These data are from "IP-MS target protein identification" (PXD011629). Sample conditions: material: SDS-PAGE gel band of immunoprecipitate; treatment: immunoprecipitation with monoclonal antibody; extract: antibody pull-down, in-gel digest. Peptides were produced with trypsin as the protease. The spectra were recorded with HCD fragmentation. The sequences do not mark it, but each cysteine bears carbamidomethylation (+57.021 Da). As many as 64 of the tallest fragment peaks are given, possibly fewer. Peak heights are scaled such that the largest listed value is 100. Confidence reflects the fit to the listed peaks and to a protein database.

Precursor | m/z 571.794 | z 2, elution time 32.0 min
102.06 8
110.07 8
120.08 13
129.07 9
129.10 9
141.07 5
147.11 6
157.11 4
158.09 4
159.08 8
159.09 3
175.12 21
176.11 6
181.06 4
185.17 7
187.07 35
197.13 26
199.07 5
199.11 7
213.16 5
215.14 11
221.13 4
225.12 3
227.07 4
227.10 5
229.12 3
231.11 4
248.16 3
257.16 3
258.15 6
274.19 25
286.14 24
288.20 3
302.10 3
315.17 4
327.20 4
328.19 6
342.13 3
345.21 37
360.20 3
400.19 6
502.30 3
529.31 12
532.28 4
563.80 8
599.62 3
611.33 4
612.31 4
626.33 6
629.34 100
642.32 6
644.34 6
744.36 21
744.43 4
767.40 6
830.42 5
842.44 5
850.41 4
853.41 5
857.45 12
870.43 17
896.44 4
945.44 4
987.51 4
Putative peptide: GEVLDPTAANR - 99%
Modified residues: none | Measured neutral mass: 1141.573 Da
Labelled peaks: 102.06 immonium E | 157.11 y1-H2O+ | 158.09 y1-NH3+ | 159.08 a2+ | 175.12 y1+ | 185.17 int. VL-CO | 187.07 b2+ | 199.11 int. PT | 213.16 int. VL | 229.12 int. EV | 258.15 a3+ | 286.14 b3+ | 315.17 y6++ | 328.19 int. VLD | 360.20 y3+ | 532.28 y5+ | 611.33 y6-H2O+ | 612.31 y6-NH3+ | 629.34 y6+ | 744.36 y7+ | 857.45 y8+
Looks chimeric with: RQDLEVEVR, 2+, precursor 572.31. Ions: 274.19 y2+ | 400.19 b3+ | 502.30 y4+ | 642.32 b5+ | 744.43 y6+ | 870.43 b7+ | 987.51 y8+